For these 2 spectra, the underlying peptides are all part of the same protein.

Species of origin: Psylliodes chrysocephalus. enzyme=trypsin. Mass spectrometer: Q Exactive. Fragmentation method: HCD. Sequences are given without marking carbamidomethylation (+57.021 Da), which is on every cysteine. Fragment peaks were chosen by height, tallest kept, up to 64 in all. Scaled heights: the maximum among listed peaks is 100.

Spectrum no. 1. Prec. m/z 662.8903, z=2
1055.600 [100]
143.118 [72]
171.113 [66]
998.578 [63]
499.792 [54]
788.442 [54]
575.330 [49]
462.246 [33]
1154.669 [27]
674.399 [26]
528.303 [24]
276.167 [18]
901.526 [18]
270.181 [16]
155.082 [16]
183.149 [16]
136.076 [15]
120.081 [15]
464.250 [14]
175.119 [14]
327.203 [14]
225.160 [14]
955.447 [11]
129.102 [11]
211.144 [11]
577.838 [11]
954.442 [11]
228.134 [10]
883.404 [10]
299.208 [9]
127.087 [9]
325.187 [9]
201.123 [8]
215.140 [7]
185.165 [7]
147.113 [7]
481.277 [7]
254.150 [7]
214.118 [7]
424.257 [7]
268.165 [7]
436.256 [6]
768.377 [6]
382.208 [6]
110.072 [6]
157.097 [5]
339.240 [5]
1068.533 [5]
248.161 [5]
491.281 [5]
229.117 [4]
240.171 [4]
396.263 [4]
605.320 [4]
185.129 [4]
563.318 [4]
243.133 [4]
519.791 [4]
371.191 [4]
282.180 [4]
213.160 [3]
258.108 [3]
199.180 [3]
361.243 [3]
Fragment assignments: 175.119 -> y1 +R, 276.167 -> y2 +T, 462.246 -> y3 +W, 575.330 -> y4 +L, 674.399 -> y5 +V, 788.442 -> y6 +N, 901.526 -> y7 +L, 998.578 -> y8 +P, 499.792 -> y8^2, 1055.600 -> y9 +G, 528.303 -> y9^2, 1154.669 -> y10 +V, 577.838 -> y10^2, 171.113 -> b2 +GI, 270.181 -> b3 +V, 327.203 -> b4 +G, 424.257 -> b5 +P, 491.281 -> y8-17^2, 519.791 -> y9-17^2, 143.118 -> a2, 299.208 -> a4, 396.263 -> a5, 127.087 -> int GP-28, 129.102 -> int VG-28, 155.082 -> int GP, 157.097 -> int VG, 183.149 -> int PL-28, 185.165 -> int IV-28, 211.144 -> int PL, 213.160 -> int IV, 214.118 -> int NV, 228.134 -> int LN, 254.150 -> int VGP, 268.165 -> int GPL, 325.187 -> int PLN, 382.208 -> int GPLN
Peptide matches:
1. GIVGPLNVLWTR, 99%

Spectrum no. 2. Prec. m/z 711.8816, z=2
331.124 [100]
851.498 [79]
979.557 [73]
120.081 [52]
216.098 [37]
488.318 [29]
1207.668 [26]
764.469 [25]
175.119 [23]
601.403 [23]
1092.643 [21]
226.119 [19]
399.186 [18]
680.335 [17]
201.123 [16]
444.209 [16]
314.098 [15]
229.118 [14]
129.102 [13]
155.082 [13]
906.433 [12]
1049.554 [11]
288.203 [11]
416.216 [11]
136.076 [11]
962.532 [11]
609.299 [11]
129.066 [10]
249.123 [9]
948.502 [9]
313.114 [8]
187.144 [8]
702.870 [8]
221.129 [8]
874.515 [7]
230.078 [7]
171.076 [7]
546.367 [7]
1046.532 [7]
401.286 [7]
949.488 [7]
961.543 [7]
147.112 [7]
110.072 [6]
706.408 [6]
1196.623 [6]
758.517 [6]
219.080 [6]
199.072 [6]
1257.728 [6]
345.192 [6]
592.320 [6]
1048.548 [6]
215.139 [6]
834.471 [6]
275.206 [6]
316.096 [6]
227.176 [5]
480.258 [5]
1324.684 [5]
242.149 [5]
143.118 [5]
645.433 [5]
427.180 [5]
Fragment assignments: 175.119 -> y1 +R, 288.203 -> y2 +I, 401.286 -> y3 +I, 488.318 -> y4 +S, 601.403 -> y5 +I, 764.469 -> y6 +Y, 851.498 -> y7 +S, 979.557 -> y8 +Q, 1092.643 -> y9 +L, 1207.668 -> y10 +D, 216.098 -> b2 +TN, 331.124 -> b3 +D, 444.209 -> b4 +L, 834.471 -> y7-17, 961.543 -> y8-18, 962.532 -> y8-17, 199.072 -> b2-17, 313.114 -> b3-18, 314.098 -> b3-17, 427.180 -> b4-17, 416.216 -> a4, 201.123 -> int IS, 227.176 -> int II, 229.118 -> int DL, 230.078 -> int ND, 242.149 -> int LQ, 136.076 -> Imm-Y
Peptide matches:
1. TNDLQSYISIIR, 99%

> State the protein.
PROP1-like PPR domain-containing protein (PSYICH_LOCUS3063, A0A9P0CKM2).

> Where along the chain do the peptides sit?
TNDLQSYISIIR (530-541), GIVGPLNVLWTR (1203-1214).

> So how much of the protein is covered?
24 of the 1349 residues, or 2%.